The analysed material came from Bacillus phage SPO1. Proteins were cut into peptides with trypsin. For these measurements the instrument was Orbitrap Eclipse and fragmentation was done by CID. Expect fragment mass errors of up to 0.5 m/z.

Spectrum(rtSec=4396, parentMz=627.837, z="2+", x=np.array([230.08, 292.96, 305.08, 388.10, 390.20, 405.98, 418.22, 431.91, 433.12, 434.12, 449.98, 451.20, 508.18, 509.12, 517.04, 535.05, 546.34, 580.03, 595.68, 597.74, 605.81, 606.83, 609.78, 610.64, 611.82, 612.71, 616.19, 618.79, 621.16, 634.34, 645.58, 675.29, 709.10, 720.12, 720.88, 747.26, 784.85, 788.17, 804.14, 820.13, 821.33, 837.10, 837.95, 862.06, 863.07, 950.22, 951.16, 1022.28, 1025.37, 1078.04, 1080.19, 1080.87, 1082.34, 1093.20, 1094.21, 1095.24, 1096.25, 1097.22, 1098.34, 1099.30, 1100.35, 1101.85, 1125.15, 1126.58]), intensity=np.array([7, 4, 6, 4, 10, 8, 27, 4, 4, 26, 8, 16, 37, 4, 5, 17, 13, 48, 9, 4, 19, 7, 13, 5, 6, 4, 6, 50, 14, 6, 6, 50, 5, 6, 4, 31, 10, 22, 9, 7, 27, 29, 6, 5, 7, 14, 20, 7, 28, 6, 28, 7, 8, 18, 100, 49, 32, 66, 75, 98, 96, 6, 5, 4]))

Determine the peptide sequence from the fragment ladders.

Taking the precursor at m/z 627.837 with its charge of 2+, we get a neutral mass of 1253.659 Da.

The y ladder begins at 19.018 (water plus a proton) and is read from the C-terminus:
y(n) 508.18: +489.16 = tentatively G + K(+304.21), order unknown
y(n) 621.16: +112.98 = L/I
y(n) 720.12: +98.96 = V
y(n) 821.33: +101.21 = T
Subtract the last y ion from the whole peptide (MH+): 433.34 = E with the terminal +304.21

b series | from N-terminus | start H+ (1.007):
b1 434.12: +433.11 = E with the terminal +304.21
b2 535.05: +100.93 = T
b3 634.34: +99.29 = V
b4 747.26: +112.92 = L/I
b(n) 1080.19: +332.93 = tentatively F + W, or M(+15.99) + W, order unknown
From the last b ion to the whole peptide (MH+ - H2O): 156.47 = R

So far the sequence reads [+304.2071]-ETVL{332.93}R, with masses in place of the unread parts. L = Leu or Ile.

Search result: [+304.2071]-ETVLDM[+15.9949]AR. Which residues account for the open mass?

332.93: DM[+15.9949]A, 333.099 by calculation
Total: 1253.661 Da calculated, 1253.659 Da from the precursor.

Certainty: 0.99
Ions assigned: a1 = 405.98, b1 = 434.12, y4 = 508.18, y4 13C = 509.12, b2-H2O = 517.04, b2 = 535.05, b3-H2O = 616.19, parent-H2O^2+ = 618.79, y5 = 621.16, b3 = 634.34, y6 = 720.12, b4 = 747.26, y7 = 821.33, b7 = 1080.19